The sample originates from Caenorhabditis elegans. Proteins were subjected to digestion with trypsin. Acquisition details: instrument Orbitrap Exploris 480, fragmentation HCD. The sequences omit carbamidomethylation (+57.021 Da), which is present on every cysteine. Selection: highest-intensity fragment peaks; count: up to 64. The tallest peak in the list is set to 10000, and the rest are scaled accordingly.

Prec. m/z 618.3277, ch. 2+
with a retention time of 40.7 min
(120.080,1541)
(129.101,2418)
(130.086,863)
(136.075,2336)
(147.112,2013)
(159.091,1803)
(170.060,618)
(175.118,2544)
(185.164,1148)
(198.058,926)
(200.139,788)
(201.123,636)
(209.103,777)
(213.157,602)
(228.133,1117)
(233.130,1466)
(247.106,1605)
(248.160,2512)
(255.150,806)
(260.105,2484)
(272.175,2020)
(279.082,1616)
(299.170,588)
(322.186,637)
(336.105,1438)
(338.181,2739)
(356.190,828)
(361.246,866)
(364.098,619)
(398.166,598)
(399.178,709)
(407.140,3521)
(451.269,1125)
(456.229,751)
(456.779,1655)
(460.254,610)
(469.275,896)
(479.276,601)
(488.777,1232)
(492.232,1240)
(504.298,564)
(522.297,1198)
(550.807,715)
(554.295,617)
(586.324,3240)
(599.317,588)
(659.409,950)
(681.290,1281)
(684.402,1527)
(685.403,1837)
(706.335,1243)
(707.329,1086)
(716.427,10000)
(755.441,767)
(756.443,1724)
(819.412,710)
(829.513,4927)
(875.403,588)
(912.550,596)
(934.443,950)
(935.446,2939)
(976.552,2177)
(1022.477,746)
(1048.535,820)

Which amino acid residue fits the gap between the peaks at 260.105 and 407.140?
With a residue mass of 147.035, methionine (M) with oxidation matches the gap of 147.035.

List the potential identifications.
AGMM[+15.9949]IGANLITK (very strong, 99%)

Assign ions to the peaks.
- y1-18, 129.101
- y1-17, 130.086
- y1, 147.112
- y2, 248.160
- b3, 260.105
- int ANL, 299.170
- int GMM[+15.9949], 336.105
- int IGAN, 356.190
- y3, 361.246
- b4, 407.140
- b5-64, 456.229
- y9-64^2+, 456.779
- y9^2+, 488.777
- y10-64^2+, 522.297
- y10^2+, 554.295
- prec-64^2+, 586.324
- y6, 659.409
- y7, 716.427
- y8, 829.513
- b9, 875.403
- y9-64, 912.550
- y9, 976.552

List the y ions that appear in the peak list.
y1, y2, y3, y6, y7, y8, y9 and y10.